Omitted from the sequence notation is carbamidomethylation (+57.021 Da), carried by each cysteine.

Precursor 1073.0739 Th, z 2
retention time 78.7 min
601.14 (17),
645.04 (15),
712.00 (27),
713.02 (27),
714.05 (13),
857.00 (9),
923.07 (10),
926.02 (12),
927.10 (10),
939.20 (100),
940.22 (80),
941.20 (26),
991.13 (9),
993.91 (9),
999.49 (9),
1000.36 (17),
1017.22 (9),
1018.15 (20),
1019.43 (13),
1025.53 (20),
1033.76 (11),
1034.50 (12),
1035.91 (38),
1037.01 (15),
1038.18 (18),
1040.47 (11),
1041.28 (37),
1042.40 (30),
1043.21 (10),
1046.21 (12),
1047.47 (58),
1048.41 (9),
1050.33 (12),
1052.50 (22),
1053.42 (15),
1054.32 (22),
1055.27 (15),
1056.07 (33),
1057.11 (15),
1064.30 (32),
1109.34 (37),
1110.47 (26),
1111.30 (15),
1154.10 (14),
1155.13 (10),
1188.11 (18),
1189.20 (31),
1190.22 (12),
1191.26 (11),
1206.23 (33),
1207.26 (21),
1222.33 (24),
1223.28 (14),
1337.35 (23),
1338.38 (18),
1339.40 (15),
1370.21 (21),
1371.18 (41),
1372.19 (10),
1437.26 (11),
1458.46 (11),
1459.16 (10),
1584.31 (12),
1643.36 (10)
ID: GTFGAQM[Oxidation]VDLGLPQIVQNLK (99%)
Modifications: oxidation on M7
Theoretical neutral mass: 2144.1300 Da
Precursor mass error: +1.5 ppm
Backbone bonds with an ion: 8 of 19
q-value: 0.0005
Residues whose order the peaks leave open: G1-T2, F3-V8, P13-I15, Q17-K20
Peak labels:
| m/z | ion |
|---|---|
| 939.20 | y8 |
| 1109.34 | y10 |
| 1206.23 | b12 |
| 1189.20 | b12-NH3 |
| 1110.47 | y10 M+1 |
| 1222.33 | y11 |
| 1337.35 | y12 |
| 1052.50 | y9 |
| 1207.26 | b12 M+1 |
| 1018.15 | b10-H2O |
| 1338.38 | y12 M+1 |
| 601.14 | y5 |
| 1053.42 | y9 M+1 |
| 1223.28 | y11 M+1 |
| 1190.22 | b12-NH3 M+1 |
| 923.07 | b9 |
| 1643.36 | b16 |
| 993.91 | y18^2 |

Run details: enzyme=trypsin. Fragmented using CID. Low-resolution MS/MS; allow 0.5 m/z on fragment masses.